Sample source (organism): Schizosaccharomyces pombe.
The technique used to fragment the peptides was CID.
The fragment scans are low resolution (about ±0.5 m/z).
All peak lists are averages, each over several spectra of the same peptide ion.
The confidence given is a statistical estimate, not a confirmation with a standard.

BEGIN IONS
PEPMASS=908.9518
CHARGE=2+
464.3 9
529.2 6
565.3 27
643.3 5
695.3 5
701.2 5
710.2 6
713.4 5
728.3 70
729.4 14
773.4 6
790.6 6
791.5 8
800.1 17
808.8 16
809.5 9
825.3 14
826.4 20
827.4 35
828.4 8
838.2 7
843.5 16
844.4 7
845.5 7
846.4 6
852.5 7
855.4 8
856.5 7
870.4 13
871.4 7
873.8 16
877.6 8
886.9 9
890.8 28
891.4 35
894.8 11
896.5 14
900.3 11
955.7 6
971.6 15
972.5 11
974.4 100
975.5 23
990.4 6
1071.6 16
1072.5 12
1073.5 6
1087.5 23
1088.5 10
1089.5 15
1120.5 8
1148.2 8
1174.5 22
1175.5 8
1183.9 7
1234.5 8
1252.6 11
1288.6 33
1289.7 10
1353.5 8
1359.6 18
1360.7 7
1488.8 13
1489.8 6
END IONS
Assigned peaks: 464.3 y4+, 529.2 b5+, 565.3 y5+, 643.3 b6+, 710.2 y6-H2O+, 713.4 b7-NH3+, 728.3 y6+, 729.4 y6+ M+1, 808.8 y14++, 825.3 b8-H2O+, 826.4 b8-NH3+, 827.4 y7+, 828.4 y7+ M+1, 843.5 b8+ or y15-H2O++, 852.5 y15++, 974.4 y8+, 975.5 y8+ M+1, 990.4 b9+, 1071.6 b10-H2O+, 1087.5 y9+, 1088.5 y9+ M+1, 1089.5 b10+, 1174.5 y10+, 1175.5 y10+ M+1, 1234.5 b11-H2O+, 1252.6 b11+, 1288.6 y11+, 1289.7 y11+ M+1, 1353.5 b12+, 1359.6 y12+, 1360.7 y12+ M+1, 1488.8 y13+, 1489.8 y13+ M+1
Likeliest peptide: ISQEANSIFVYTSETK (confidence 0.99)
PTMs: none; Formula: C80H125N19O29; Theoretical neutral mass: 1815.8891 Da; Intensity explained: 65%; Protein match: ER membrane protein complex subunit 1 (emc1, O13981); Species: Schizosaccharomyces pombe; Order not shown by the fragments: S13-K16